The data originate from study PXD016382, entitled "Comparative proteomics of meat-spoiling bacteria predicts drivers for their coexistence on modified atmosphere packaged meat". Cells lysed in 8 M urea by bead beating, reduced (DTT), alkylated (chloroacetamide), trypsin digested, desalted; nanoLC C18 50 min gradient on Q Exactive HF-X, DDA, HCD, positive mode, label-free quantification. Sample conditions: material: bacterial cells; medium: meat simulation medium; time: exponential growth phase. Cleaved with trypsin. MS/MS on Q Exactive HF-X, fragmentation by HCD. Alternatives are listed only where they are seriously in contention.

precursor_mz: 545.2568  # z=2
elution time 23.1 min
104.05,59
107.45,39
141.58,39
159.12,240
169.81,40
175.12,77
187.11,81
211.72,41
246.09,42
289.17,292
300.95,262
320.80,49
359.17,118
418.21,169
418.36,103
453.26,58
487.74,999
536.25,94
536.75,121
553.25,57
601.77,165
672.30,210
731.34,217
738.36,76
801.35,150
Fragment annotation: y1+ +R = 175.12, y2+ +N = 289.17, y3+ +E = 418.21, y6+ +PTD = 731.34, y8++ +SR = 487.74, b3+ +DSR = 359.17, b6+ +PTD = 672.30, b7+ +E = 801.35, precursor-H2O++ = 536.25, precursor-NH3++ = 536.75
Best match: DSRPTDENR
Certainty: 99%
Competing matches: none
Molecular formula: C41H68N16O19
Precursor mass error: +13.2 ppm
Cleavages seen: 5 of 8
Measured neutral mass: 1088.499 Da